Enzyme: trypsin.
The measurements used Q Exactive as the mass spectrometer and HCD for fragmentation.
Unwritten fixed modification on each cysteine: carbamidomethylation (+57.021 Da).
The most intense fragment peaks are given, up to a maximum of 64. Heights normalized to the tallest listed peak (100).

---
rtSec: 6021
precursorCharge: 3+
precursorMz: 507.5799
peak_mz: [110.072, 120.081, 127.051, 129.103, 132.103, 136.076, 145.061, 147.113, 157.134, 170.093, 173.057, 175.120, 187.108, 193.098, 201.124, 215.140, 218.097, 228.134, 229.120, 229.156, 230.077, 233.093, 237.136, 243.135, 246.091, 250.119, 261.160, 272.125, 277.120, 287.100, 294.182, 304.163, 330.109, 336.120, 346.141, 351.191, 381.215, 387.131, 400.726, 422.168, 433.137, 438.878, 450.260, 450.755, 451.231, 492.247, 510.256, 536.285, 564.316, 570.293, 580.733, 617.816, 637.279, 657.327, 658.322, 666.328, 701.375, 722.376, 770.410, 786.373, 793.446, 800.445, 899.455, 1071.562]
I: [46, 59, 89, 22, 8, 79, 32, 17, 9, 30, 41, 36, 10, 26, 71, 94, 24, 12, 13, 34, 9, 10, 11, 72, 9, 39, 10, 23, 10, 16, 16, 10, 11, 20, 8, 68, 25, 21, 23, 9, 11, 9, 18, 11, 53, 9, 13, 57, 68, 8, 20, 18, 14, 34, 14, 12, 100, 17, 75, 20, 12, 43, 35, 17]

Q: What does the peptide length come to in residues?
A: A total of 13 residues.

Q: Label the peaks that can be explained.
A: y1 +R at 175.12; y2 +E at 304.16; y3 +F at 451.23; y4 +L at 564.32; y5 +H at 701.38; y5++ at 351.19; y6 +V at 800.45; y6++ at 400.73; y7++ +V at 450.26; y9 +GD at 1071.56; y9++ at 536.29; y10++ +Y at 617.82; b2 +GD at 173.06; b3 +N at 287.10; y11-NH3++ at 666.33; b4-NH3 at 433.14; a2 at 145.06; internal DN at 230.08; internal VH at 237.14; internal LF at 261.16; internal GDV at 272.13; internal FE at 277.12; internal YGD at 336.12; imm(H) at 110.07; imm(F) at 120.08; imm(Y) at 136.08

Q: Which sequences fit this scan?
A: GDNYGDVVHLFER (99%)

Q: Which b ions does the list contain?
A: b2 and b3.